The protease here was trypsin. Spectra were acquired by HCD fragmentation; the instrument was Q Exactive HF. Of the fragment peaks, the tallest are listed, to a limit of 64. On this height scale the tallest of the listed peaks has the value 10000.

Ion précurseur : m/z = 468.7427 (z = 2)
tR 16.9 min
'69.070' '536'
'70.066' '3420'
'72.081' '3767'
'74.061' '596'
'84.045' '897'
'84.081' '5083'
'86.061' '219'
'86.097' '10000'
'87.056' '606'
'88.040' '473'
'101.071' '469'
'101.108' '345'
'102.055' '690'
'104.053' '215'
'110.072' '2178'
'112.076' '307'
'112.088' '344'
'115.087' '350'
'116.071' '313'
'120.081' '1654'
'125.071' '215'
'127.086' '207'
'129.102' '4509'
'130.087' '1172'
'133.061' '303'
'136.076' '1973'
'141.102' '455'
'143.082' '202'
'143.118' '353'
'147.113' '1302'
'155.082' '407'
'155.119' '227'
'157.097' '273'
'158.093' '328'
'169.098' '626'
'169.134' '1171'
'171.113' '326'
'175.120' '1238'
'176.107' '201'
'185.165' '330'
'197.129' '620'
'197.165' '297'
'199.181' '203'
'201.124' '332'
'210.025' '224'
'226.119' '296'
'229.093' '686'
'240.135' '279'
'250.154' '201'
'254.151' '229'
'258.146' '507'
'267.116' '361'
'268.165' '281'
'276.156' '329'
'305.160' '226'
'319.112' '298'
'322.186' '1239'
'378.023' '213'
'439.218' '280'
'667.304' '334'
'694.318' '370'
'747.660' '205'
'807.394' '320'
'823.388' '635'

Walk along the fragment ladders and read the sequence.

The 2+ precursor at m/z 468.7427 corresponds to a neutral mass of 935.471 Da.

We read the y series from the C-terminus, starting from water plus a proton (19.018):
y1 147.113: +128.095 = K
y2 276.156: +129.043 = E
y3 439.218: +163.062 = Y
y5 667.304: +228.086 = perhaps M + P, or N + N (order unknown)
y(n) 823.388: +156.084 = perhaps R, or G + V (order unknown)
Between the last y ion and the whole peptide (MH+): 113.09 = L/I

The steps fix L[156.084][228.086]YEK, where a mass stands for residues that they leave open. Any L could be I.

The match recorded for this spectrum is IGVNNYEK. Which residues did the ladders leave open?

156.084 Da is GV, whose residues add up to 156.090.
228.086 Da is NN, whose residues add up to 228.086.
Total: 935.471 Da calculated, 935.471 Da from the precursor.

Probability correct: 99%
Peak identities: imm. V at 72.08, imm. E-H2O at 84.05, imm. K-NH3 at 84.08, imm. L/I at 86.10, imm. N at 87.06, imm. K at 101.11, imm. E at 102.06, y1-H2O at 129.10, y1-NH3 at 130.09, imm. Y at 136.08, a2 at 143.12, y1 at 147.11, b2 at 171.11, y2-H2O at 258.15, y2 at 276.16, y3 at 439.22, y5 at 667.30, y7 at 823.39